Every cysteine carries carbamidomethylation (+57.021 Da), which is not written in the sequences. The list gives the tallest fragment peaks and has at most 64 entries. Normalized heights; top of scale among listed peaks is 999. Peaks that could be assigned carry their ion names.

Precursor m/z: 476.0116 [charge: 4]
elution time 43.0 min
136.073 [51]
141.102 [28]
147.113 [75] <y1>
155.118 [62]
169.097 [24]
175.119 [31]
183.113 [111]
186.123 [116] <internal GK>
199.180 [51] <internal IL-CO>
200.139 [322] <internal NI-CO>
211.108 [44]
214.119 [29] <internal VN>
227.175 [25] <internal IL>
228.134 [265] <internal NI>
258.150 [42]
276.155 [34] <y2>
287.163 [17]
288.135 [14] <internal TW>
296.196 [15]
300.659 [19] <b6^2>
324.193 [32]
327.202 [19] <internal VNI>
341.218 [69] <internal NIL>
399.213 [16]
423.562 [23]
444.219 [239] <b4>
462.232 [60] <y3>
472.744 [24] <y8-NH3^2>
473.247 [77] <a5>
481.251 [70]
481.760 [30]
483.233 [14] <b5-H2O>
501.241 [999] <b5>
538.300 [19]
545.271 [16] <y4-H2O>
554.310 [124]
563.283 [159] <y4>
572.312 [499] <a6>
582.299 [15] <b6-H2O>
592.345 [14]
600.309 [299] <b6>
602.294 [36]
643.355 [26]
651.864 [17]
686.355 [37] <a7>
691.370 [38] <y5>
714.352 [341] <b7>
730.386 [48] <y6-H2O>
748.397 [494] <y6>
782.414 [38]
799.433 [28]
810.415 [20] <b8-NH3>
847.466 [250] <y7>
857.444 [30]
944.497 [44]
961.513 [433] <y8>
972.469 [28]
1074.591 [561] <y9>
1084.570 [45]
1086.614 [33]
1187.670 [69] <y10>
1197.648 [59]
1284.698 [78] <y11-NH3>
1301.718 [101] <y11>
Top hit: TRADGVNILNVGKTWEK, probability 0.99
PTMs: none
Theoretical neutral mass: 1900.0167 Da
Share of listed intensity explained: 84%
Cleavages seen: 13 of 16
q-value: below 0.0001
Species: Sordaria macrospora
Observed mass: 1900.017 Da

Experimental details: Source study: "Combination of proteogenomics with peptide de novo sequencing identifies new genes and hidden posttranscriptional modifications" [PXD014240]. Taxon: Sordaria macrospora. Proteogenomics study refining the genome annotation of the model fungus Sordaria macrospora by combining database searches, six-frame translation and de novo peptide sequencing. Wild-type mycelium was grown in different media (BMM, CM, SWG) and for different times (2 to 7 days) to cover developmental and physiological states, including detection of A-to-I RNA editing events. Sample conditions: strain: R19027 (wild type); genotype: wild type; genome: PRJNA391581; material: mycelium; time: 7 days; medium: BMM liquid medium; method: trypsin digestion, pH 8. enzyme=trypsin.